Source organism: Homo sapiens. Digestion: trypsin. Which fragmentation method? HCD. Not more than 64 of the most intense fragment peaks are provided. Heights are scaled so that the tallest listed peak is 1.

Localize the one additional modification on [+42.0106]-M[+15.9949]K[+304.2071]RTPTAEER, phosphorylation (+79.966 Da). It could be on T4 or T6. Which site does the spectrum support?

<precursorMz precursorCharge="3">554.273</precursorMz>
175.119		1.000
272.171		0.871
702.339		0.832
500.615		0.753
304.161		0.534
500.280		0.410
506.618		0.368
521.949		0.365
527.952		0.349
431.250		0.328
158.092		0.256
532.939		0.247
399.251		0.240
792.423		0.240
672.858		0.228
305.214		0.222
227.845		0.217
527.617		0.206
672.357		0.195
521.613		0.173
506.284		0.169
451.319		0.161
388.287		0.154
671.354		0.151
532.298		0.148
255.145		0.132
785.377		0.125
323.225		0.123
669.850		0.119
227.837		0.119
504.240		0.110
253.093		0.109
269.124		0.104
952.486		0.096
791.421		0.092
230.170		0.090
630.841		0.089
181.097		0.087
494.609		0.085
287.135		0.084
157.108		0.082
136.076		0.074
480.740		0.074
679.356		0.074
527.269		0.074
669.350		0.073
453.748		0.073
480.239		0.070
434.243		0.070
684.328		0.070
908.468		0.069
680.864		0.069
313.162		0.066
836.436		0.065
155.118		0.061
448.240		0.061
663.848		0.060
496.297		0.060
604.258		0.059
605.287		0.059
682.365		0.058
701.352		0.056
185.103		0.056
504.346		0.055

The modified site is T4, giving [+42.0106]-M[+15.9949]K[+304.2071]RT[+79.9663]PTAEER. The observation of b4++ at 480.239, y5 at 605.287 and y6 at 702.339 is consistent with T4 and inconsistent with T6.

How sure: very strong, 99%
Annotated peaks: {"y1": 175.119, "y2": 304.161, "y4": 504.240, "y5": 605.287, "y6": 702.339, "b4++": 480.239, "y1-H2O": 157.108, "y1-NH3": 158.092, "y2-NH3": 287.135, "y6-H2O": 684.328, "y7-H3PO4": 785.377, "b4-H3PO4++": 431.250, "parent-H3PO4+++": 521.613, "parent-CH4SO+++": 532.939, "cleaved tag": 305.214, "b4++ iso1": 480.740}